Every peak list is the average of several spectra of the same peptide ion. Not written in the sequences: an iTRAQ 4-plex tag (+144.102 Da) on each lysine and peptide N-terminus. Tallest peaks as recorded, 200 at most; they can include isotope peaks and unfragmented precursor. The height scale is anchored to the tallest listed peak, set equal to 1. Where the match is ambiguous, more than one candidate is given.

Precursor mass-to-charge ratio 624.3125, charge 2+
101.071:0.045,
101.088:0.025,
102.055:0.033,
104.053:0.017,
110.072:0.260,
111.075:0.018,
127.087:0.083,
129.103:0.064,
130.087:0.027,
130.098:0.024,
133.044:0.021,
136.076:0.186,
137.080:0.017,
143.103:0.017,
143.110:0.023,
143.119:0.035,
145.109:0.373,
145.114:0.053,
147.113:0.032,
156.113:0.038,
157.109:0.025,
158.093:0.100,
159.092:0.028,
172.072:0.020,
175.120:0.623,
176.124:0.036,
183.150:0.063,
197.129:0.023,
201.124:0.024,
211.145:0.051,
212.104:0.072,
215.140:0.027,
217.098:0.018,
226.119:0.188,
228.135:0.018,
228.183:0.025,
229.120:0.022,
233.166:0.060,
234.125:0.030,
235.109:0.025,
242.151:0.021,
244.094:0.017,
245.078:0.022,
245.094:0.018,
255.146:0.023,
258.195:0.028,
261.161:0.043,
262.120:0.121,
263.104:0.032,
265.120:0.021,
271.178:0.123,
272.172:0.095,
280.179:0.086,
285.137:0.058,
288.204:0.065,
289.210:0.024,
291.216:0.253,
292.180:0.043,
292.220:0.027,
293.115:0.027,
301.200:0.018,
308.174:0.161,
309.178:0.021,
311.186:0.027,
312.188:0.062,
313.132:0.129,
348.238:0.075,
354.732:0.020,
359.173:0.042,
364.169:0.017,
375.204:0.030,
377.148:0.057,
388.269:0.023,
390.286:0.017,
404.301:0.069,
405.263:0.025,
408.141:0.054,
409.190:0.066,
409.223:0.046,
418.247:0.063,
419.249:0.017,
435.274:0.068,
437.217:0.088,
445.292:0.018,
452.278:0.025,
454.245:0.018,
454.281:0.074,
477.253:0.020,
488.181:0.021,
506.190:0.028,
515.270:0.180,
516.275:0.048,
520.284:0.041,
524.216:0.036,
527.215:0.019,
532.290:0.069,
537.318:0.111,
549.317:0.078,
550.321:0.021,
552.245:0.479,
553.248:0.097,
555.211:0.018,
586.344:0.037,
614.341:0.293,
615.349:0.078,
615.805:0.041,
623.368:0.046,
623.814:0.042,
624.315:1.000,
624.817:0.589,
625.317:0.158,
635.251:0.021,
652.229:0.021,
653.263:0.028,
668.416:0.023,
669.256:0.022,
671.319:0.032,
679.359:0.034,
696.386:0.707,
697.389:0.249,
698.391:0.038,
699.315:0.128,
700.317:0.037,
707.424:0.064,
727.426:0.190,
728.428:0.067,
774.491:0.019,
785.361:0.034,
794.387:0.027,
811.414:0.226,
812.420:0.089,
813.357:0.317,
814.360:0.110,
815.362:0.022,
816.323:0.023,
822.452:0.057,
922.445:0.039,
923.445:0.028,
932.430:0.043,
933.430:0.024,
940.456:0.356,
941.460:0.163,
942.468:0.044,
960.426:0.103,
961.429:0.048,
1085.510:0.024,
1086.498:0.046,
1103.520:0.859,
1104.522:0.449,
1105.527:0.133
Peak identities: 175.120 = y1 | 288.204 = y2 | 435.274 = y3 | 549.317 = y4 | 696.386 = y5 | 811.414 = y6 | 940.456 = y7 | 308.174 = b1 | 437.217 = b2 | 552.245 = b3 | 699.315 = b4 | 813.357 = b5 | 960.426 = b6 | 157.109 = y1-18 | 158.093 = y1-17 | 271.178 = y2-17 | 418.247 = y3-17 | 532.290 = y4-17 | 679.359 = y5-17 | 794.387 = y6-17 | 922.445 = y7-18 | 280.179 = a1 | 409.223 = a2 | 671.319 = a4 | 785.361 = a5 | 932.430 = a6 | 615.805 = prec-17^2 | 624.315 = prec^2 | 233.166 = int FI-28 | 234.125 = int FN-28 | 235.109 = int DF-28 | 245.078 = int ED | 261.161 = int FI | 262.120 = int FN | 263.104 = int DF | 375.204 = int NFI | 377.148 = int DFN | 409.190 = int FNF | 506.190 = int EDFN | 524.216 = int DFNF | 102.055 = immonium E | 136.076 = immonium Y | 145.109 = whole tag | 137.080 = immonium Y 13C | 176.124 = y1 13C | 289.210 = y2 13C | 309.178 = b1 13C | 419.249 = y3-17 13C | 550.321 = y4 13C | 553.248 = b3 13C | 624.817 = prec^2 13C | 625.317 = prec^2 13C2 | 697.389 = y5 13C | 698.391 = y5 13C2 | 700.317 = b4 13C | 812.420 = y6 13C | 814.360 = b5 13C | 815.362 = b5 13C2 | 923.445 = y7-18 13C | 933.430 = a6 13C | 941.460 = y7 13C | 942.468 = y7 13C2 | 961.429 = b6 13C
Best match: YEDFNFIR (0.99)
Formula: C56[13C]3H82N13[15N]O16; Monoisotopic mass: 1246.6104 Da; Explained intensity: 59%; Cleavages seen: 7 of 7

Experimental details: The biological source of the sample is Plasmodium falciparum. These are HCD spectra.